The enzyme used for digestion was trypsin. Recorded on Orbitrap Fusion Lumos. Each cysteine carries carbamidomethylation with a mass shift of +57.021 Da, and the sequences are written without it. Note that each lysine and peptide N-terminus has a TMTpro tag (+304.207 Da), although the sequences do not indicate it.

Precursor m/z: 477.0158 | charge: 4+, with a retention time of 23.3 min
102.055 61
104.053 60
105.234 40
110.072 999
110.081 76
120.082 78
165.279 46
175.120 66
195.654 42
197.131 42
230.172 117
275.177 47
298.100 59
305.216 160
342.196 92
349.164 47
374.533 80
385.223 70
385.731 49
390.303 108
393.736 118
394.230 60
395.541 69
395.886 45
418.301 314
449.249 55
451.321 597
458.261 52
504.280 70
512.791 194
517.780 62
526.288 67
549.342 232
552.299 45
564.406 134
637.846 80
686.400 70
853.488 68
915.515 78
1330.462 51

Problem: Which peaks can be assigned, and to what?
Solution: 451.321 is y1 +K, 564.406 is y2 +I, 853.488 is y4 +CE, 418.301 is b1 +I, 549.342 is b2 +M, 686.400 is b3 +H, 394.230 is b4^2 +T, 915.515 is b5 +Q, 458.261 is b5^2, 385.223 is b4-H2O^2, 449.249 is b5-H2O^2, 517.780 is b6-H2O^2, 390.303 is a1, 298.100 is internal HC, 102.055 is imm(E), 104.053 is imm(M), 110.072 is imm(H), 305.216 is tag ion

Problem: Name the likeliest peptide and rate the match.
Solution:
#1 IMHTQHCEIK, 0.99

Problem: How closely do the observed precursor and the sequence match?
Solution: That is an error of +4.4 ppm, since the calculated m/z is 477.0137.